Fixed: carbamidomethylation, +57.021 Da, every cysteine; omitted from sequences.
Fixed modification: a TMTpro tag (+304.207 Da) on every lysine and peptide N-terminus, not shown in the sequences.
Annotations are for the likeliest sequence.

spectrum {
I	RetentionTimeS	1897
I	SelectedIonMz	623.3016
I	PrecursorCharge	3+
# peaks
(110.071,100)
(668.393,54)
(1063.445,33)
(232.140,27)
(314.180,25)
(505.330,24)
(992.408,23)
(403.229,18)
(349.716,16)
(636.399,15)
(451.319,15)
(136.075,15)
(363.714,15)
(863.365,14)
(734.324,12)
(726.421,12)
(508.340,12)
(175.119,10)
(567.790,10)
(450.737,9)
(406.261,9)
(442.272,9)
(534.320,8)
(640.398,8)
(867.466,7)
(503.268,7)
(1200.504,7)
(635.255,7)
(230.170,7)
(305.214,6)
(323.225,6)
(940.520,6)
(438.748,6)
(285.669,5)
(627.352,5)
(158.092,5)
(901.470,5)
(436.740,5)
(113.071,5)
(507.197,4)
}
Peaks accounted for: 175.119 = y1 | 232.140 = y2 | 507.197 = y4 | 635.255 = y5 | 734.324 = y6 | 863.365 = y7 | 992.408 = y8 | 1063.445 = y9 | 1200.504 = y10 | 406.261 = b1 | 505.330 = b2 | 668.393 = b3 | 403.229 = b4^2 | 438.748 = b5^2 | 503.268 = b6^2 | 567.790 = b7^2 | 158.092 = y1-17 | 640.398 = a3 | 110.071 = Imm-H | 136.075 = Imm-Y | 305.214 = intact tag
Candidate: TVYHAEEVQCDGR
Conf.: almost certain, 99%
Lower-ranked matches: none close
Modifications: only the fixed ones
Chemical formula: C72[13C]7H123N21[15N]2O27S
Calculated monoisotopic mass: 1866.8855 Da
Precursor mass error: -1.4 ppm
Cleavages seen: 11 of 12
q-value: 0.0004
Source protein: Cysteine and glycine-rich protein 2 (CSRP2, Q16527)
Location: 16-28
Protein's organism: Homo sapiens

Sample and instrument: The sample originates from Homo sapiens. Proteins were digested with trypsin. Note that the data were acquired on Orbitrap Exploris 480 with HCD fragmentation.